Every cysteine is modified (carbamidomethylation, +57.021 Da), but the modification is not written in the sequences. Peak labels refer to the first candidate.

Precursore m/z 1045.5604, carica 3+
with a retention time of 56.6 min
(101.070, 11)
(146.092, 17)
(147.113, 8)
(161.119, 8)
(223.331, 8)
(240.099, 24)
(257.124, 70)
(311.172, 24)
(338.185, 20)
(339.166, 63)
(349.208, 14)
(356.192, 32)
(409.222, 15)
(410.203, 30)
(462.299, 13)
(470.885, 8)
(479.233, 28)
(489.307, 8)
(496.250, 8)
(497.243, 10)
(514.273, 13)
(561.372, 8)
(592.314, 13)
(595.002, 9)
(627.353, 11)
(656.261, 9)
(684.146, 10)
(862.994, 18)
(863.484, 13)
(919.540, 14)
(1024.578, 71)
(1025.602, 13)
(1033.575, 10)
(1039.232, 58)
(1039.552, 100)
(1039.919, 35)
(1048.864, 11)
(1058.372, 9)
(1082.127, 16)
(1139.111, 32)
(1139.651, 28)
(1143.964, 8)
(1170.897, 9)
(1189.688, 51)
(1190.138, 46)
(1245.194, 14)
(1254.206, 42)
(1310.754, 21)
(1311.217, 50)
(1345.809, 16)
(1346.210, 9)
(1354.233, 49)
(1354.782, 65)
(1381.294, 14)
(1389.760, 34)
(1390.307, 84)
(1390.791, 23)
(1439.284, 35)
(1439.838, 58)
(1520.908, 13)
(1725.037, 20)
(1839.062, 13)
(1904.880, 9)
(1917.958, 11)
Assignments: a(1) = 101.070, y(1) = 147.113, b(2)-NH3 = 240.099, b(2) = 257.124, b(3)-H2O = 338.185, b(3)-NH3 = 339.166, y(3) = 349.208, b(3) = 356.192, b(4)-H2O = 409.222, b(4)-NH3 = 410.203, y(4) = 462.299, y(8) 2+ = 489.307, b(5)-H2O = 496.250, b(5)-NH3 = 497.243, b(6) = 627.353, y(18) 2+ = 1024.578, p-H2O 3+ = 1039.232, p-NH3 3+ = 1039.552, y(20) 2+ = 1139.111, y(24) 2+ = 1354.233, y(25) 2+ = 1389.760, y(26) 2+ = 1439.284
Sequence: QQVASLETNDPILGFQATNERLFVLTTK picked at isotope +1
Estimated confidence: 90%
PTMs: none; Formula: C139H225N37O45; Backbone bonds with an ion: 10 of 27; Protein: NudC domain-containing protein 1 (NUDCD1, Q96RS6); Residues: 545-572; Protein's organism: Homo sapiens; Measured neutral mass: 3133.659 Da (M+1 peak); Stretches of unproven order: S5-L6, E7-T8, N9-D10, P11-E20, R21-V24

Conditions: Sample source (organism): Homo sapiens. The digesting enzyme was trypsin. Fragmentation by HCD.